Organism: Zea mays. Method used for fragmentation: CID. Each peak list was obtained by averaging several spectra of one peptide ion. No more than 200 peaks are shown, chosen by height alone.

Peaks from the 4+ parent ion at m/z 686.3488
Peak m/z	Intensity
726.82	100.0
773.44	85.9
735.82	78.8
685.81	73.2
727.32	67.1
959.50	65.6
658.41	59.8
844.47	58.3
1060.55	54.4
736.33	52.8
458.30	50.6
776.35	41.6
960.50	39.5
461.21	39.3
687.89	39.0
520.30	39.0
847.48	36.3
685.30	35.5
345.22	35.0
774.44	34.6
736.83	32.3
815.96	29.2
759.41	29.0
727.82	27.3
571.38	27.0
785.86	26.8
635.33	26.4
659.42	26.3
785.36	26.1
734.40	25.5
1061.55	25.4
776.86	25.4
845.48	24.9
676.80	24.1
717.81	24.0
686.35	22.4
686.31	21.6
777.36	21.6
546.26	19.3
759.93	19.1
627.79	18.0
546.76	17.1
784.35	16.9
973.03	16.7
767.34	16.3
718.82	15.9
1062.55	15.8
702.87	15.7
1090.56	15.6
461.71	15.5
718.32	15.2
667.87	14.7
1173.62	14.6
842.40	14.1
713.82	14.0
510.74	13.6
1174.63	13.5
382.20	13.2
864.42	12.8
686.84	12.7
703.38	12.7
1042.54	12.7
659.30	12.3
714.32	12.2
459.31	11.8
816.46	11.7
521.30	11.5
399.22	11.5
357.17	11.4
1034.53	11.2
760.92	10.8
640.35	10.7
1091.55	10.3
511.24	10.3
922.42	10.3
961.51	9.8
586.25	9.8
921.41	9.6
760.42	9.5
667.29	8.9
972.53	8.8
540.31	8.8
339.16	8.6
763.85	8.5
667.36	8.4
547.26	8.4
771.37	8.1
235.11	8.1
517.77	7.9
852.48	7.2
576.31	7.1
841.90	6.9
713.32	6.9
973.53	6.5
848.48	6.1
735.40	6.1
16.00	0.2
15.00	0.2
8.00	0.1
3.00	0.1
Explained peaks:
b13-H2O++	726.82
y7+	773.44
b13++	735.82
b13-H2O++ isotope	727.32
y9+	959.50
y6+	658.41
y8+	844.47
y10+	1060.55
b13++ isotope	736.33
y4+	458.30
b14-H2O++	776.35
y9+ isotope	960.50
b8++	461.21
y3+	345.22
y7+ isotope	774.44
b13++ 2nd isotope	736.83
b13-H2O++ 2nd isotope	727.82
y5+	571.38
b14++ isotope	785.86
y6+ isotope	659.42
b14++	785.36
y10+ isotope	1061.55
b14-H2O++ isotope	776.86
y8+ isotope	845.48
b14-H2O++ 2nd isotope	777.36
b10++	546.26
b11++	627.79
b10++ isotope	546.76
b7+	784.35
y10+ 2nd isotope	1062.55
b8++ isotope	461.71
y11+	1173.62
b9++	510.74
y11+ isotope	1174.63
y10-H2O+	1042.54
y4+ isotope	459.31
b9++ isotope	511.24
b8+ isotope	922.42
y9+ 2nd isotope	961.51
b8+	921.41
b10++ 2nd isotope	547.26
b2+	235.11
b15++	841.90
ID: HPGLESYHVAYDTVLTDADSLLGLR
Match confidence: 99%
Modified residues: none; Formula: C122H188N32O40; Monoisotopic mass: 2741.3661 Da; Explained intensity: 61%; Residues whose order the peaks leave open: H1-P2, G3-Y7, D12-T13, G23-R25